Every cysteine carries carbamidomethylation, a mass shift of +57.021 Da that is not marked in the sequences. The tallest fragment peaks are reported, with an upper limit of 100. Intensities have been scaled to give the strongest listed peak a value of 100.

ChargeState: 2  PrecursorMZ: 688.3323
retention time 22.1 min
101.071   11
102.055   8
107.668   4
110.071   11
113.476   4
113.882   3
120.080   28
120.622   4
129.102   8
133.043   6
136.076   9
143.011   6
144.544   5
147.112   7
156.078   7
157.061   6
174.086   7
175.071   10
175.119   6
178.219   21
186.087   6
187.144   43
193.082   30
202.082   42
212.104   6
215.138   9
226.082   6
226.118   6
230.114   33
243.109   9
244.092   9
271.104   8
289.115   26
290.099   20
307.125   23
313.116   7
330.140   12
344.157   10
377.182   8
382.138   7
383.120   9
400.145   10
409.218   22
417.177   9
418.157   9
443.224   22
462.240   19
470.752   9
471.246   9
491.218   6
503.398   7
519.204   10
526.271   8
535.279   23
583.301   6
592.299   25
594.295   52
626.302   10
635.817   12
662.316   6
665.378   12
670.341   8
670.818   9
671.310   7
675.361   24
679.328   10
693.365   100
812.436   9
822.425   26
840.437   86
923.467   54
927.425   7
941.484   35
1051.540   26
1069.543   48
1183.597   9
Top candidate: TIGHGQVFTQNSS
Match confidence: 99%
Formula: C58H90N18O21; Theoretical neutral mass: 1374.6528 Da; Intensity explained: 80%; Measured neutral mass: 1374.650 Da; Termini: one end was not made by the enzyme; Order taken from the database: T1-I2, G3-H4, G5-Q6
What each peak is:
- 101.071: Q immonium
- 110.071: H immonium
- 120.080: F immonium
- 174.086: int(NS-CO)
- 175.071: y2-H2O
- 186.087: int(GQ)
- 187.144: a2
- 193.082: y2
- 202.082: int(NS)
- 212.104: int(TQ-H2O)
- 215.138: b2
- 230.114: int(TQ)
- 243.109: int(QN)
- 289.115: y3-H2O
- 290.099: y3-NH3
- 307.125: y3
- 330.140: int(QNS)
- 344.157: int(TQN)
- 377.182: int(FTQ)
- 409.218: b4
- 417.177: y4-H2O
- 418.157: y4-NH3
- 462.240: b9-H2O²⁺
- 471.246: b9²⁺
- 491.218: int(FTQN)
- 519.204: y5-NH3
- 526.271: b10-H2O²⁺
- 535.279: b10²⁺
- 583.301: b11-H2O²⁺
- 592.299: b11²⁺
- 594.295: b6
- 635.817: b12²⁺
- 665.378: a7
- 675.361: b7-H2O
- 679.328: p-H2O²⁺
- 693.365: b7
- 812.436: a8
- 822.425: b8-H2O
- 840.437: b8
- 923.467: b9-H2O
- 941.484: b9
- 1051.540: b10-H2O
- 1069.543: b10
- 1183.597: b11

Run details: Conditions of this sample: run type: standard; material: synthetic tryptic peptide pool. Note that the data were acquired on Orbitrap Fusion ETD with HCD fragmentation. Origin: chemical peptide synthesis.